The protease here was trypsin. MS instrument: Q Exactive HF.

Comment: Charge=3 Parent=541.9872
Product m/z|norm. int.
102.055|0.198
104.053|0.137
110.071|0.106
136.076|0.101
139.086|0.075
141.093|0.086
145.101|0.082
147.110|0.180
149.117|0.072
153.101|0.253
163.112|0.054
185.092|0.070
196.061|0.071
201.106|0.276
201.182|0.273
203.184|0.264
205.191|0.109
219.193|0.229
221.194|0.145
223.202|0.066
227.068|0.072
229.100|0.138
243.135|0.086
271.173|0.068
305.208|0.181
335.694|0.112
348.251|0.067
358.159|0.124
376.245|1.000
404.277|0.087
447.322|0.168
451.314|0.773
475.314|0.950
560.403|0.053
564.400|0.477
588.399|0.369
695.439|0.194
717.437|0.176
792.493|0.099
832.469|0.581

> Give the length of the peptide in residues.
Residues: 9.

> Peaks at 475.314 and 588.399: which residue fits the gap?
Gap: 113.085 | Match: leucine or isoleucine (L/I) | Residue mass: 113.084

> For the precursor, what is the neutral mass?
Take the m/z, subtract 1.00728, multiply what remains by 3, and you get 1622.940 Da.

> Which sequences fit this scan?
[iTRAQ8plex]-AVLEDPMLK[iTRAQ8plex]
Assignment confidence: 0.99

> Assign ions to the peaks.
Imm-E at 102.055 | Imm-M at 104.053 | int(PM-CO) at 201.106 | int(PM) at 229.100 | int(LE) at 243.135 | cleaved tag at 305.208 | a1 at 348.251 | int(LED) at 358.159 | b1 at 376.245 | a2 at 447.322 | y1 at 451.314 | b2 at 475.314 | a3 at 560.403 | y2 at 564.400 | b3 at 588.399 | y3 at 695.439 | b4 at 717.437 | y4 at 792.493 | b5 at 832.469

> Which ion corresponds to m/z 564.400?
mz=564.400; ion=y2; description=the last 2 residues (LK), charge 1+

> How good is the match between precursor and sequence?
The expected m/z is 541.9915, making the error -7.9 ppm.

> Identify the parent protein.
Phosphatidylinositol 3-kinase catalytic subunit type 3 (PIK3C3, A0A452EQM1), residues 37 to 45; the same sequence is also encoded elsewhere (other genes: 2).

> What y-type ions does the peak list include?
y1, y2, y3 and y4.